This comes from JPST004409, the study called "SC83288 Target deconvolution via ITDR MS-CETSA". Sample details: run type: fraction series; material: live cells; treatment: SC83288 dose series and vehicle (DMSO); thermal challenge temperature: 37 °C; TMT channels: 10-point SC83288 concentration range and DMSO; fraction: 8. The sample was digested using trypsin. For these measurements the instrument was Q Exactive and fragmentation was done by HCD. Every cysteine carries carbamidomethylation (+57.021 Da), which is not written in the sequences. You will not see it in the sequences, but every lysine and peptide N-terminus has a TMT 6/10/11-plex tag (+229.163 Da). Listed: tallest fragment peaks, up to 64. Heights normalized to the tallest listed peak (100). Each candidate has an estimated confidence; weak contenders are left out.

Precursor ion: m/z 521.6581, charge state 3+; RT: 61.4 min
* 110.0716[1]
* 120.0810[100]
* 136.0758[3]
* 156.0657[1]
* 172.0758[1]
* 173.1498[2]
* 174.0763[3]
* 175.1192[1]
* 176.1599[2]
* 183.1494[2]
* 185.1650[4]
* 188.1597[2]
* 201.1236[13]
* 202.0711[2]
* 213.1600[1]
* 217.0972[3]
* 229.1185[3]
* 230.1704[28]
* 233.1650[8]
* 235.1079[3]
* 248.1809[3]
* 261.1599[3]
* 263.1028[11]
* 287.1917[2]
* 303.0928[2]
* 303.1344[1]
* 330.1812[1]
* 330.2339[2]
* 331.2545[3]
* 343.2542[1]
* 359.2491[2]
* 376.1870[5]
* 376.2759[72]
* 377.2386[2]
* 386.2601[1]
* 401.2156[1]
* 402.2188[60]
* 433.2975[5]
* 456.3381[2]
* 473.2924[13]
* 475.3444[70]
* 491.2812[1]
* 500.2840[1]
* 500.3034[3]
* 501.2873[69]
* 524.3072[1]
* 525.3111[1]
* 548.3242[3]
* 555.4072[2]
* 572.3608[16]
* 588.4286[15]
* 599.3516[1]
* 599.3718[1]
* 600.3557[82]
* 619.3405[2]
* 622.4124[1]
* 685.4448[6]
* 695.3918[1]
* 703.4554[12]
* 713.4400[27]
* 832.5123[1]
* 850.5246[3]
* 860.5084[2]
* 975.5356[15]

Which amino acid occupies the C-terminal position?
It is lysine (K).

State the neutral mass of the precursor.
Using (m/z − 1.00728) × 3, the mass is 1561.952 Da.

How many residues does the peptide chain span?
Length: 10 residues.

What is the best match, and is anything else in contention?
GDVVLFDIVK
Match confidence: 0.99
Other possibilities: none in contention

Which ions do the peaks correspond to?
* 120.0810 = imm F
* 185.1650 = internal-VL-CO
* 201.1236 = internal-DI-CO
* 213.1600 = internal-VL
* 229.1185 = internal-DI
* 230.1704 = whole tag
* 233.1650 = internal-LF-CO
* 235.1079 = internal-FD-CO
* 261.1599 = internal-LF
* 263.1028 = internal-FD
* 287.1917 = b1+
* 359.2491 = y1-NH3+
* 376.1870 = internal-LFD
* 376.2759 = y1+
* 402.2188 = b2+
* 473.2924 = a3+
* 475.3444 = y2+
* 501.2873 = b3+
* 572.3608 = a4+
* 588.4286 = y3+
* 600.3557 = b4+
* 685.4448 = y4-H2O+
* 703.4554 = y4+
* 713.4400 = b5+
* 832.5123 = y5-H2O+
* 850.5246 = y5+
* 860.5084 = b6+
* 975.5356 = b7+

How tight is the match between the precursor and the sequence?
theoretical_mz=521.6568; error=+2.5 ppm.

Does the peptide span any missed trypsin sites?
None.

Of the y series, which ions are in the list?
y1, y2, y3, y4 and y5.

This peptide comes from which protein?
L-lactate dehydrogenase (A0A2S0BF37), residues 29 to 38; number of other genes with the same peptide: 10.